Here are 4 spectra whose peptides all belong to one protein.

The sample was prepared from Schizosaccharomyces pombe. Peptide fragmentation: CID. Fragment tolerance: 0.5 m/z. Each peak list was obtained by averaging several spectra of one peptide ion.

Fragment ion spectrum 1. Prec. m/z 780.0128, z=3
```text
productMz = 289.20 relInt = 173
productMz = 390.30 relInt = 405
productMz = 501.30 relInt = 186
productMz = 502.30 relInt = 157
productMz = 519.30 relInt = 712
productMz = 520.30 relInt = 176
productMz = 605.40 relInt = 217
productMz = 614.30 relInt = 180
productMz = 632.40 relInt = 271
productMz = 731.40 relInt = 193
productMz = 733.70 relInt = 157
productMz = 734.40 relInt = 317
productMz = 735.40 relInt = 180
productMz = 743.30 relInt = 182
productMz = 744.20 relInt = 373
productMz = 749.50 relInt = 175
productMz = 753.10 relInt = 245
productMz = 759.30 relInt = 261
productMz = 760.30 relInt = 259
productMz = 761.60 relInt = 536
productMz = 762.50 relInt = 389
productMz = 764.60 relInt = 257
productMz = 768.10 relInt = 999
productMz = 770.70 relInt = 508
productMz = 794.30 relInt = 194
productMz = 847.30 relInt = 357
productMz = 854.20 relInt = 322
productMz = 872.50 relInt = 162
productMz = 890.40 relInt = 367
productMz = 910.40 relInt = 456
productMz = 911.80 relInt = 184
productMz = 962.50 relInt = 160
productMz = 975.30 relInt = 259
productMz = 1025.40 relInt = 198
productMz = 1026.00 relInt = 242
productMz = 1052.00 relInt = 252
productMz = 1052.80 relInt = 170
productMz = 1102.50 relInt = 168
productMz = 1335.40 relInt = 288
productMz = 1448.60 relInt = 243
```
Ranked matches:
1. M(+15.99)ASDALELDEEDIEELETNR [near certain, 99%]
Assignments:
```text
productMz = 289.20 relInt = 173 annotation = y2
productMz = 390.30 relInt = 405 annotation = y3
productMz = 501.30 relInt = 186 annotation = y4-H2O
productMz = 502.30 relInt = 157 annotation = ?
productMz = 519.30 relInt = 712 annotation = y4
productMz = 520.30 relInt = 176 annotation = y4 M+1
productMz = 605.40 relInt = 217 annotation = b6
productMz = 614.30 relInt = 180 annotation = y5-H2O
productMz = 632.40 relInt = 271 annotation = y5
productMz = 731.40 relInt = 193 annotation = ?
productMz = 733.70 relInt = 157 annotation = ?
productMz = 734.40 relInt = 317 annotation = b7
productMz = 735.40 relInt = 180 annotation = b7 M+1
productMz = 743.30 relInt = 182 annotation = y6-H2O
productMz = 744.20 relInt = 373 annotation = ?
productMz = 749.50 relInt = 175 annotation = ?
productMz = 753.10 relInt = 245 annotation = ?
productMz = 759.30 relInt = 261 annotation = ?
productMz = 760.30 relInt = 259 annotation = ?
productMz = 761.60 relInt = 536 annotation = y6
productMz = 762.50 relInt = 389 annotation = ?
productMz = 764.60 relInt = 257 annotation = ?
productMz = 768.10 relInt = 999 annotation = ?
productMz = 770.70 relInt = 508 annotation = ?
productMz = 794.30 relInt = 194 annotation = ?
productMz = 847.30 relInt = 357 annotation = b8
productMz = 854.20 relInt = 322 annotation = b15++
productMz = 872.50 relInt = 162 annotation = y7-H2O
productMz = 890.40 relInt = 367 annotation = y7
productMz = 910.40 relInt = 456 annotation = b16++
productMz = 911.80 relInt = 184 annotation = ?
productMz = 962.50 relInt = 160 annotation = b9
productMz = 975.30 relInt = 259 annotation = b17++
productMz = 1025.40 relInt = 198 annotation = b18++
productMz = 1026.00 relInt = 242 annotation = ?
productMz = 1052.00 relInt = 252 annotation = ?
productMz = 1052.80 relInt = 170 annotation = ?
productMz = 1102.50 relInt = 168 annotation = ?
productMz = 1335.40 relInt = 288 annotation = b12
productMz = 1448.60 relInt = 243 annotation = b13
```

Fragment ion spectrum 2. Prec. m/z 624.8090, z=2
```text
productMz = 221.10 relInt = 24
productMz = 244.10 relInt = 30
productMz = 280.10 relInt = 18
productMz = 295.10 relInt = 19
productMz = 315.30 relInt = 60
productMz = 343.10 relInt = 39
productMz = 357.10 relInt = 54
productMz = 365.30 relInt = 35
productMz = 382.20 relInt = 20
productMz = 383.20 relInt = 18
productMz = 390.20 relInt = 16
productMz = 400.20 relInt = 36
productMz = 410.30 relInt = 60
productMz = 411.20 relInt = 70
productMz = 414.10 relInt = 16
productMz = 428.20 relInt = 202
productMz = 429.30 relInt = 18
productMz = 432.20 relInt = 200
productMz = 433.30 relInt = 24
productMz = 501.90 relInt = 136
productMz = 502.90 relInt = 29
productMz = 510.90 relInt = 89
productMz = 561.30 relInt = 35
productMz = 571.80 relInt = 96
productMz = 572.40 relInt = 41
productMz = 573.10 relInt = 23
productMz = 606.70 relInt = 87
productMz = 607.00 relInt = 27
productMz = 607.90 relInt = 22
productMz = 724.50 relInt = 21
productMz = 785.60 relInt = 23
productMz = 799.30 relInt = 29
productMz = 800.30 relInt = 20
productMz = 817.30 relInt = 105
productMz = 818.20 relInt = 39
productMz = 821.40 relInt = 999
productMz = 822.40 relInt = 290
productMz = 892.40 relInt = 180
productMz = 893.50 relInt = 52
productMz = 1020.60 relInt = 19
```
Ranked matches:
1. LDQAPYEPSTK [near certain, 99%]
Assignments:
```text
productMz = 221.10 relInt = 24 annotation = ?
productMz = 244.10 relInt = 30 annotation = ?
productMz = 280.10 relInt = 18 annotation = ?
productMz = 295.10 relInt = 19 annotation = ?
productMz = 315.30 relInt = 60 annotation = ?
productMz = 343.10 relInt = 39 annotation = ?
productMz = 357.10 relInt = 54 annotation = b3
productMz = 365.30 relInt = 35 annotation = ?
productMz = 382.20 relInt = 20 annotation = ?
productMz = 383.20 relInt = 18 annotation = ?
productMz = 390.20 relInt = 16 annotation = ?
productMz = 400.20 relInt = 36 annotation = a4
productMz = 410.30 relInt = 60 annotation = b4-H2O
productMz = 411.20 relInt = 70 annotation = b4-NH3
productMz = 414.10 relInt = 16 annotation = ?
productMz = 428.20 relInt = 202 annotation = b4
productMz = 429.30 relInt = 18 annotation = b4 M+1
productMz = 432.20 relInt = 200 annotation = y4
productMz = 433.30 relInt = 24 annotation = y4 M+1
productMz = 501.90 relInt = 136 annotation = y9-H2O++
productMz = 502.90 relInt = 29 annotation = ?
productMz = 510.90 relInt = 89 annotation = y9++
productMz = 561.30 relInt = 35 annotation = y5
productMz = 571.80 relInt = 96 annotation = ?
productMz = 572.40 relInt = 41 annotation = ?
productMz = 573.10 relInt = 23 annotation = ?
productMz = 606.70 relInt = 87 annotation = ?
productMz = 607.00 relInt = 27 annotation = ?
productMz = 607.90 relInt = 22 annotation = ?
productMz = 724.50 relInt = 21 annotation = ?
productMz = 785.60 relInt = 23 annotation = ?
productMz = 799.30 relInt = 29 annotation = b7-H2O
productMz = 800.30 relInt = 20 annotation = ?
productMz = 817.30 relInt = 105 annotation = b7
productMz = 818.20 relInt = 39 annotation = b7 M+1
productMz = 821.40 relInt = 999 annotation = y7
productMz = 822.40 relInt = 290 annotation = y7 M+1
productMz = 892.40 relInt = 180 annotation = y8
productMz = 893.50 relInt = 52 annotation = y8 M+1
productMz = 1020.60 relInt = 19 annotation = ?
```

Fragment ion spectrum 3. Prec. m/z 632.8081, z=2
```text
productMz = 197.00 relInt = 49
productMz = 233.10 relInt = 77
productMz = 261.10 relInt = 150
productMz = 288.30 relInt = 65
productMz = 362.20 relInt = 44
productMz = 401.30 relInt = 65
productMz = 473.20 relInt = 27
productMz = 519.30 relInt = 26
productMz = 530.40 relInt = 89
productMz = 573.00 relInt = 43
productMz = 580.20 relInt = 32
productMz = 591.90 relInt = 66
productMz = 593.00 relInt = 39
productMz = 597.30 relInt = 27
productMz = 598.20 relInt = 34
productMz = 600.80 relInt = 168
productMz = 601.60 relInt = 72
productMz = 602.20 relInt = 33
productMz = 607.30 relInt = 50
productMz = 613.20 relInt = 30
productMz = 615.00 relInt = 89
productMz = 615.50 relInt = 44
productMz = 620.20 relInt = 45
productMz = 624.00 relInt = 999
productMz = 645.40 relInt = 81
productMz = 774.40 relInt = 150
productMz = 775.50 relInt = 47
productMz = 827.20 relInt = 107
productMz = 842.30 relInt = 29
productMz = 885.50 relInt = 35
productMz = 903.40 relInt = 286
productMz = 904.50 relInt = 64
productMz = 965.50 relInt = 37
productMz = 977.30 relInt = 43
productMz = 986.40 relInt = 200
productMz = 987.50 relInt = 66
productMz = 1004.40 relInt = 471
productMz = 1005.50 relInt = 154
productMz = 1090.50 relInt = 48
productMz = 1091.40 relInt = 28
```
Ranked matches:
1. M(+15.99)LTEEDEIIR [near certain, 99%]
Assignments:
```text
productMz = 197.00 relInt = 49 annotation = ?
productMz = 233.10 relInt = 77 annotation = a2
productMz = 261.10 relInt = 150 annotation = b2
productMz = 288.30 relInt = 65 annotation = y2
productMz = 362.20 relInt = 44 annotation = b3
productMz = 401.30 relInt = 65 annotation = y3
productMz = 473.20 relInt = 27 annotation = b4-H2O
productMz = 519.30 relInt = 26 annotation = ?
productMz = 530.40 relInt = 89 annotation = y4
productMz = 573.00 relInt = 43 annotation = ?
productMz = 580.20 relInt = 32 annotation = ?
productMz = 591.90 relInt = 66 annotation = ?
productMz = 593.00 relInt = 39 annotation = ?
productMz = 597.30 relInt = 27 annotation = ?
productMz = 598.20 relInt = 34 annotation = ?
productMz = 600.80 relInt = 168 annotation = ?
productMz = 601.60 relInt = 72 annotation = ?
productMz = 602.20 relInt = 33 annotation = b5-H2O
productMz = 607.30 relInt = 50 annotation = ?
productMz = 613.20 relInt = 30 annotation = ?
productMz = 615.00 relInt = 89 annotation = ?
productMz = 615.50 relInt = 44 annotation = ?
productMz = 620.20 relInt = 45 annotation = b5
productMz = 624.00 relInt = 999 annotation = precursor-H2O++
productMz = 645.40 relInt = 81 annotation = y5
productMz = 774.40 relInt = 150 annotation = y6
productMz = 775.50 relInt = 47 annotation = y6 M+1
productMz = 827.20 relInt = 107 annotation = ?
productMz = 842.30 relInt = 29 annotation = ?
productMz = 885.50 relInt = 35 annotation = y7-H2O
productMz = 903.40 relInt = 286 annotation = y7
productMz = 904.50 relInt = 64 annotation = y7 M+1
productMz = 965.50 relInt = 37 annotation = ?
productMz = 977.30 relInt = 43 annotation = b8
productMz = 986.40 relInt = 200 annotation = y8-H2O
productMz = 987.50 relInt = 66 annotation = ?
productMz = 1004.40 relInt = 471 annotation = y8
productMz = 1005.50 relInt = 154 annotation = y8 M+1
productMz = 1090.50 relInt = 48 annotation = b9
productMz = 1091.40 relInt = 28 annotation = b9 M+1
```

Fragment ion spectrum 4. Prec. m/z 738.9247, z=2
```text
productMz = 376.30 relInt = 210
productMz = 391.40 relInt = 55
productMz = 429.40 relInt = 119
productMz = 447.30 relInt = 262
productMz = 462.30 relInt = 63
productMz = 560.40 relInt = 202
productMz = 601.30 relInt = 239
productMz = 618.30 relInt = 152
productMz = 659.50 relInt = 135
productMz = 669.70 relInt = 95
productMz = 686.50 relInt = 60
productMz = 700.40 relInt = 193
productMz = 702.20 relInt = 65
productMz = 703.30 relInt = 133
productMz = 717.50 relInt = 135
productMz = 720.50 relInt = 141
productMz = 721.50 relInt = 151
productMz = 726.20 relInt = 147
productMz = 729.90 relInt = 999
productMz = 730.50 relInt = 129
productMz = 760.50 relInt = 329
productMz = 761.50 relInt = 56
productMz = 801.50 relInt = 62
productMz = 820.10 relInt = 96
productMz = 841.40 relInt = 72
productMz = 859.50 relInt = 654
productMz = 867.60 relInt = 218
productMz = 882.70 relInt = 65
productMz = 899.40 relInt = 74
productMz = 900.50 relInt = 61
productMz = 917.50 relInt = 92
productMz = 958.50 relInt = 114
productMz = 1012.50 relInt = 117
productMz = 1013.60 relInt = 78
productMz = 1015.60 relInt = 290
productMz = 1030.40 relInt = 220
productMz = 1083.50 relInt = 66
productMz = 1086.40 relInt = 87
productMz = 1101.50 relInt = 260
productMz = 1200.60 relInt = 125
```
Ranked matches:
1. LYNAGVVTVLATQK [near certain, 99%]
Assignments:
```text
productMz = 376.30 relInt = 210 annotation = y3
productMz = 391.40 relInt = 55 annotation = b3
productMz = 429.40 relInt = 119 annotation = ?
productMz = 447.30 relInt = 262 annotation = y4
productMz = 462.30 relInt = 63 annotation = b4
productMz = 560.40 relInt = 202 annotation = y5
productMz = 601.30 relInt = 239 annotation = b6-NH3
productMz = 618.30 relInt = 152 annotation = b6
productMz = 659.50 relInt = 135 annotation = y6
productMz = 669.70 relInt = 95 annotation = ?
productMz = 686.50 relInt = 60 annotation = ?
productMz = 700.40 relInt = 193 annotation = b7-NH3
productMz = 702.20 relInt = 65 annotation = ?
productMz = 703.30 relInt = 133 annotation = ?
productMz = 717.50 relInt = 135 annotation = b7
productMz = 720.50 relInt = 141 annotation = ?
productMz = 721.50 relInt = 151 annotation = ?
productMz = 726.20 relInt = 147 annotation = ?
productMz = 729.90 relInt = 999 annotation = precursor-H2O++
productMz = 730.50 relInt = 129 annotation = ?
productMz = 760.50 relInt = 329 annotation = y7
productMz = 761.50 relInt = 56 annotation = y7 M+1
productMz = 801.50 relInt = 62 annotation = b8-NH3
productMz = 820.10 relInt = 96 annotation = ?
productMz = 841.40 relInt = 72 annotation = y8-H2O
productMz = 859.50 relInt = 654 annotation = y8
productMz = 867.60 relInt = 218 annotation = ?
productMz = 882.70 relInt = 65 annotation = ?
productMz = 899.40 relInt = 74 annotation = b9-H2O
productMz = 900.50 relInt = 61 annotation = ?
productMz = 917.50 relInt = 92 annotation = b9
productMz = 958.50 relInt = 114 annotation = y9
productMz = 1012.50 relInt = 117 annotation = b10-H2O
productMz = 1013.60 relInt = 78 annotation = ?
productMz = 1015.60 relInt = 290 annotation = y10
productMz = 1030.40 relInt = 220 annotation = b10
productMz = 1083.50 relInt = 66 annotation = b11-H2O
productMz = 1086.40 relInt = 87 annotation = y11
productMz = 1101.50 relInt = 260 annotation = b11
productMz = 1200.60 relInt = 125 annotation = y12
```

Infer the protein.
Transcription elongation factor spt6 (spt6, Q09915).

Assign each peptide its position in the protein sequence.
MLTEEDEIIR (257-266), LYNAGVVTVLATQK (533-546), LDQAPYEPSTK (669-679), MASDALELDEEDIEELETNR (951-970).

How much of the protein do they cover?
Of 1365 residues, they cover 55 (4%).